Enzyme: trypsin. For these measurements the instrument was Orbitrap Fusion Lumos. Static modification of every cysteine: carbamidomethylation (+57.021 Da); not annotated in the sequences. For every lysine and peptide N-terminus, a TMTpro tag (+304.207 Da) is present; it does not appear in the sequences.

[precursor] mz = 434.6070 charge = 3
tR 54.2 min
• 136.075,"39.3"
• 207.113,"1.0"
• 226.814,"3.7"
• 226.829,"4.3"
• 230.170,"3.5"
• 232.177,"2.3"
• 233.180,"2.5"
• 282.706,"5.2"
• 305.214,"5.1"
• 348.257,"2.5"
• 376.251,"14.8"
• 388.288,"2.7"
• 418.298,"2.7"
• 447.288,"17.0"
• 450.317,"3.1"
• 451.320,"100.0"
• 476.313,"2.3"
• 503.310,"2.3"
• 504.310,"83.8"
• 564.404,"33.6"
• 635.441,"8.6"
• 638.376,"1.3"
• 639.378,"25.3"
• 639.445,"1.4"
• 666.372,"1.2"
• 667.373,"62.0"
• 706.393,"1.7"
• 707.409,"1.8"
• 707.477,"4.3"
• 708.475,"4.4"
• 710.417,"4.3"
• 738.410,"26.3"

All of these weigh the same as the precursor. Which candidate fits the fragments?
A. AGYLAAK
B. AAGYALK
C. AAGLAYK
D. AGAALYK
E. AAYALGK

B
Looking at matched b and y ions, we get 2 for A, 9 for B, 4 for C, 3 for D and 3 for E.

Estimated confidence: firm, 99%
Fragment matches: 451.320 (y(1)), 504.310 (b(3)), 667.373 (b(4)), 136.075 (Y immonium), 564.404 (y(2)), 738.410 (b(5)), 639.378 (a(4)), 447.288 (b(2)), 376.251 (b(1)), 635.441 (y(3)), 282.706 (y(2) 2+), 305.214 (intact tag), 710.417 (a(5)), 348.257 (a(1)), 476.313 (a(3))